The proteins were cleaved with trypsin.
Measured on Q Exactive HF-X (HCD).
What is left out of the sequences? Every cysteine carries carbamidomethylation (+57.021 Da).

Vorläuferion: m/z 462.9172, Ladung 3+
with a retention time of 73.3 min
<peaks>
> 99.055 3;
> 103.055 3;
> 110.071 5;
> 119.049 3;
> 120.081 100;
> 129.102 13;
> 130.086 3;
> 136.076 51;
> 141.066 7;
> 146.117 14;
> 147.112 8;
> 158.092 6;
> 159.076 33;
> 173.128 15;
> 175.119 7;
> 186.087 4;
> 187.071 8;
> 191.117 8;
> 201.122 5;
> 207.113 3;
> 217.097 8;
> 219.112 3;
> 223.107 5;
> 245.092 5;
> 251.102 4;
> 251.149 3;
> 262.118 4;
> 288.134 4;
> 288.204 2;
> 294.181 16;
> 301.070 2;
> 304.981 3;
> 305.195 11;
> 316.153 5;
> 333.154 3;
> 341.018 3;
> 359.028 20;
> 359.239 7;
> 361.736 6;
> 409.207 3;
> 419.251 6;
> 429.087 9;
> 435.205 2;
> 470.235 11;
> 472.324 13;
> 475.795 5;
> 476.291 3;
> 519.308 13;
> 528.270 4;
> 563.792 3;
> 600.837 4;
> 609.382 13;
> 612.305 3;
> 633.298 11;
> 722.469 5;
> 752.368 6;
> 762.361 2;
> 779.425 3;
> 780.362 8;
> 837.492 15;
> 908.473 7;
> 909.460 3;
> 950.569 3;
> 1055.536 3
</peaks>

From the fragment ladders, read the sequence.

Charge 3+ and m/z 462.9172 put the neutral mass of the precursor at 1385.730 Da.

y series (read from the C-terminus; start 19.018, water plus a proton):
y1 175.119: +156.101 = R
y2 288.204: +113.085 = L/I
y3 359.239: +71.035 = A
y4 472.324: +113.085 = L/I
y5 609.382: +137.058 = H
y6 722.469: +113.087 = L/I
y7 837.492: +115.023 = D
y8 950.569: +113.077 = L/I
Step from the last y ion to MH+: 436.17 = a stretch of undetermined residues

So far the sequence reads {436.17}LDLHLALR, with masses in place of the unread parts. Read L as L or I.

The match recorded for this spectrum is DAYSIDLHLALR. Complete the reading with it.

436.17 Da is DAYS, whose residues add up to 436.159.
Calculated mass 1385.730 Da; observed 1385.730 Da.

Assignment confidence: firm
Peak labels: 136.076 = Imm-Y, 159.076 = a2, 837.492 = y7, 472.324 = y4, 609.382 = y5, 519.308 = y9^2+, 305.195 = y5^2+, 187.071 = b2, 175.119 = y1, 359.239 = y3, 419.251 = y7^2+, 361.736 = y6^2+, 158.092 = y1-NH3, 475.795 = y8^2+, 722.469 = y6, 110.071 = Imm-H, 600.837 = y10^2+, 950.569 = y8, 288.204 = y2